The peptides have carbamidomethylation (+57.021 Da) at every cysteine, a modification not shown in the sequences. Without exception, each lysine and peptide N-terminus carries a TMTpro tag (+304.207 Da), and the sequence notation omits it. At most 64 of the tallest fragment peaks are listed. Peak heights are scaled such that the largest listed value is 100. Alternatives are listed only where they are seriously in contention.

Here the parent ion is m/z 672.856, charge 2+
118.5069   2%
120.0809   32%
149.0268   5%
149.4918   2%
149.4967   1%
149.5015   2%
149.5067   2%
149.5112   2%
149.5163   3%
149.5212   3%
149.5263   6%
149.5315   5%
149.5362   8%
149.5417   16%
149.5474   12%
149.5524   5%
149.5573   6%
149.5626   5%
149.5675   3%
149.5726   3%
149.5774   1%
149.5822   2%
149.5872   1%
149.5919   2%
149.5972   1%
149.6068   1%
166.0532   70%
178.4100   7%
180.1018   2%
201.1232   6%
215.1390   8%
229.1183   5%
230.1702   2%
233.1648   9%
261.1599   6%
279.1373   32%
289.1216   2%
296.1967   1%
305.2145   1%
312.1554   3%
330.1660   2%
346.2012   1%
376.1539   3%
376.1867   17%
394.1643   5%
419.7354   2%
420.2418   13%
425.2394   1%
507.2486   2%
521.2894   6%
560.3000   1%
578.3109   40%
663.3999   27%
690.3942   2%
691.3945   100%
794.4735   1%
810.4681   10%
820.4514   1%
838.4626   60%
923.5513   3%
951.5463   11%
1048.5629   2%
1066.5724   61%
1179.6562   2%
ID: DTGIFLDLM[Oxidation]
Posterior probability: 99%
Chemical formula: C54[13C]7H98N10[15N]2O19S
Calculated mass: 1343.6967 Da
Intensity explained: 81%
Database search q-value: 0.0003
Protein match: X-ray repair cross-complementing protein 6 (XRCC6, P12956)
Position in protein: 195-203
Precursor neutral mass: 1343.697 Da
Peptide ends: one end was not made by the enzyme
Assignments: 691.39: b4 | 166.05: y1 | 1066.57: b7 | 838.46: b5 | 578.31: b3 | 279.14: y2 | 120.08: imm. F | 663.40: a4 | 376.19: internal-FLD | 420.24: b1 | 951.55: b6 | 810.47: a5 | 233.16: internal-IF-CO | 215.14: y2-CH4SO | 261.16: internal-IF | 201.12: internal-LD-CO | 521.29: b2 | 229.12: internal-LD | 394.16: y3 | 923.55: a6 | 376.15: y3-H2O | 1179.66: b8 | 1048.56: b7-H2O | 507.25: y4 | 330.17: y3-CH4SO | 820.45: b5-H2O | 305.21: intact tag | 560.30: b3-H2O

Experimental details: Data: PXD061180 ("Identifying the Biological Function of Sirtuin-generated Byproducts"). Origin (species): Homo sapiens. Sample conditions: strain: HCT116; material: cell lysate; extract: soluble fraction after 48-58 °C heat gradient; multiplexed treatments: water control, O-acetyl-ADP-ribose, ADP-ribose, nicotinamide, NAD, AMP (1 mM each). The protein sample was treated with trypsin for digestion. Instrument: Orbitrap Fusion Lumos, HCD.